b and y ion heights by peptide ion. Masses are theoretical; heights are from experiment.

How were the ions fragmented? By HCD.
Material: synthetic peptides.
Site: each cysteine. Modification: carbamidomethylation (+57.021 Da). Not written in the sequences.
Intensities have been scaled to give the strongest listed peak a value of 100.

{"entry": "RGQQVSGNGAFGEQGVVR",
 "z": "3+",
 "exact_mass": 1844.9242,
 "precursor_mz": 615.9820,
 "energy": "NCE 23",
 "mz": [744.400, 891.468, 442.720, 955.470, 446.238, 478.239, 430.277, 558.336, 569.315, 884.433, 687.378, 274.187, 470.247, 551.773, 827.412, 175.119, 580.284, 737.345, 656.347, 713.369, 1102.539, 285.161, 962.505, 1019.527, 372.704, 481.756, 644.805, 373.256, 328.677, 414.210, 708.834, 786.879, 279.672, 342.188, 1159.560],
 "intensity": [100, 89, 83, 66, 58, 35, 26, 25, 23, 23, 18, 17, 15, 14, 11, 10, 9, 9, 8, 8, 7, 6, 6, 6, 5, 5, 5, 4, 2, 2, 2, 2, 1, 1, 1],
 "ion": ["y7", "y8", "b9 2+", "b10", "y8 2+", "b10 2+", "y4", "y5", "b5", "b9", "y6", "y2", "b4", "b11 2+", "b8", "y1", "b12 2+", "b15 2+", "b6", "b7", "b11", "b5 2+", "y9", "y10", "y7 2+", "y9 2+", "b13 2+", "y3", "b6 2+", "b8 2+", "b14 2+", "b16 2+", "y5 2+", "b3", "b12"]}

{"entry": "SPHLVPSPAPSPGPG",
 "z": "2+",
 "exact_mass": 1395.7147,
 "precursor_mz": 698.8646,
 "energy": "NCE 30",
 "mz": [327.166, 173.092, 534.303, 886.478, 1070.563, 511.251, 230.114, 435.235, 863.426, 1224.637, 414.198, 679.341, 322.151, 185.092, 631.356, 718.388, 582.288, 408.224, 492.269, 535.785, 983.531],
 "intensity": [100, 62, 33, 24, 24, 17, 16, 14, 9, 8, 6, 6, 5, 4, 4, 4, 3, 2, 2, 2, 2],
 "ion": ["y4", "y2", "b5", "b9", "b11", "y6", "y3", "b4", "y10", "b13", "y5", "y8", "b3", "b2", "b6", "b7", "y7", "b8 2+", "b10 2+", "b11 2+", "b10"]}

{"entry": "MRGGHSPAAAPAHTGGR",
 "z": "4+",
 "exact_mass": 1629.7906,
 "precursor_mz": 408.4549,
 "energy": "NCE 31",
 "mz": [390.210, 695.358, 348.183, 270.129, 539.251, 313.645, 598.306, 289.162, 264.138, 527.268, 335.846, 468.727, 626.283, 433.208, 383.701, 397.690, 454.738, 766.395, 837.433, 175.119, 402.192, 419.220, 908.470, 362.171, 503.265, 288.149, 936.447],
 "intensity": [100, 99, 72, 67, 46, 43, 36, 35, 32, 31, 29, 29, 29, 28, 26, 26, 25, 20, 16, 15, 15, 13, 13, 12, 10, 6, 6],
 "ion": ["y4", "y7", "y7 2+", "b5 2+", "b5", "b6 2+", "y6", "y3", "y5 2+", "y5", "y11 3+", "b10 2+", "b6", "b9 2+", "y8 2+", "b8 2+", "y10 2+", "y8", "y9", "y1", "b4", "y9 2+", "y10", "b7 2+", "y11 2+", "b2", "b10"]}